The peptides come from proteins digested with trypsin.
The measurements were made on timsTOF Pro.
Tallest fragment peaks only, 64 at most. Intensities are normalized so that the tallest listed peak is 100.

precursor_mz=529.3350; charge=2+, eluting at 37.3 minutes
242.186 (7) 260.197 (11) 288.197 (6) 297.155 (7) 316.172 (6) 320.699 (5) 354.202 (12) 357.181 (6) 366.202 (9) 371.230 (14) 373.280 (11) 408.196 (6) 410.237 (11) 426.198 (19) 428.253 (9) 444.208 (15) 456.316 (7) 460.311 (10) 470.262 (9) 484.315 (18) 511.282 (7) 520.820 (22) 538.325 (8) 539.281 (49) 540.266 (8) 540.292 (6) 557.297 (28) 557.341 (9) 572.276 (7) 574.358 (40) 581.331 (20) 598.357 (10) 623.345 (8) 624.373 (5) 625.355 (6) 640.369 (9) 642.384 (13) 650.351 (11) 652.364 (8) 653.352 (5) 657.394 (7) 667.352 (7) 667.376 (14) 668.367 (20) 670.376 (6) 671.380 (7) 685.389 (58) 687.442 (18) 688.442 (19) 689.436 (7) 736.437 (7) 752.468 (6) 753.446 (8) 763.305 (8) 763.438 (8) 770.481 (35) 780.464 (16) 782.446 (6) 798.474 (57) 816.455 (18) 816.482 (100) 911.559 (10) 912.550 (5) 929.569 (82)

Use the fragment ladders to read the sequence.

Precursor (2+) at m/z 529.3350: neutral mass 1056.655 Da.

Reading from the C-terminal end, the y series starts at water plus a proton (19.018):
y2 260.197: +241.179 = perhaps K + L/I (order unknown)
y3 373.280: +113.083 = L/I
y4 460.311: +87.031 = S
y5 574.358: +114.047 = N
y6 687.442: +113.084 = L/I
y7 816.482: +129.040 = E
y8 929.569: +113.087 = L/I
Mass difference, last y ion to MH+: 128.09 = K

The b ions, taken from the N-terminus, build up from a proton (1.007):
b2 242.186: +241.179 = perhaps K + L/I (order unknown)
b3 371.230: +129.044 = E
b4 484.315: +113.085 = L/I
b5 598.357: +114.042 = N
b6 685.389: +87.032 = S
b7 798.474: +113.085 = L/I
b8 911.559: +113.085 = L/I
Last b ion to MH+ minus water: 128.09 = K

The peptide KLEINSIIK is the match, with a theoretical mass of 1056.654 Da. The mass differences alone cannot distinguish L from I.

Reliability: 0.99
Fragment assignments:
260.197	y2
373.280	y3
460.311	y4
574.358	y5
687.442	y6
816.482	y7
929.569	y8
242.186	b2
371.230	b3
484.315	b4
598.357	b5
685.389	b6
798.474	b7
911.559	b8
912.550	y8-NH3
354.202	b3-NH3
581.331	b5-NH3
667.376	b6-H2O
668.367	b6-NH3
780.464	b7-H2O
456.316	a4
657.394	a6
770.481	a7
520.820	prec-NH3++
357.181	int EIN
428.253	int INSI
444.208	int EINS
470.262	int LEIN